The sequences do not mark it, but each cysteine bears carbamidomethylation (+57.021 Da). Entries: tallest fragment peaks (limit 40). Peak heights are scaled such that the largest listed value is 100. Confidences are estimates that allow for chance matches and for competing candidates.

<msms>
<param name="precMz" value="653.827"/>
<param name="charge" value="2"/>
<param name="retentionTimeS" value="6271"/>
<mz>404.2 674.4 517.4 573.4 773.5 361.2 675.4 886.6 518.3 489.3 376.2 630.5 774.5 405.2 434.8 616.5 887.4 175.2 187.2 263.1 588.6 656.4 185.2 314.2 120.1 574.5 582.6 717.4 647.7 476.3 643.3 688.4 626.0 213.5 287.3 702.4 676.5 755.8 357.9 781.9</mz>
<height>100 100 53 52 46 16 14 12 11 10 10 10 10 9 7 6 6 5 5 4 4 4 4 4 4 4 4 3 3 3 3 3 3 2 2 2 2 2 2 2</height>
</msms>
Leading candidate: CFILVTPDGER
Match confidence: 0.99
Modifications: only the fixed ones
Molecular formula: C57H91N15O18S
Calculated mass: 1305.6387 Da
Intensity explained: 49%
Bond coverage: 7 of 10
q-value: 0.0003
Protein: Adenosine kinase (BK022_13395, A0A1S1P509)
Location: 116-126
Species: Methylorubrum extorquens
Order not shown by the fragments: C1-I3, G9-E10
Ion assignments: y1 175.2, y3 361.2, y4 476.3, y5 573.4, y6 674.4, y7 773.5, y8 886.6, y6-H2O 656.4, immonium F 120.1, y5 13C 574.5, y6 13C 675.4, y7 13C 774.5

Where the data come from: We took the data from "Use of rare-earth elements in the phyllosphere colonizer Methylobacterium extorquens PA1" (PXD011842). Sample from Methylorubrum extorquens PA1. Sample conditions: strain: PA1; material: bacterial cells. Digested with trypsin. Fragmentation was carried out by HCD, with Orbitrap Fusion as the instrument. Fragment tolerance: 0.5 m/z.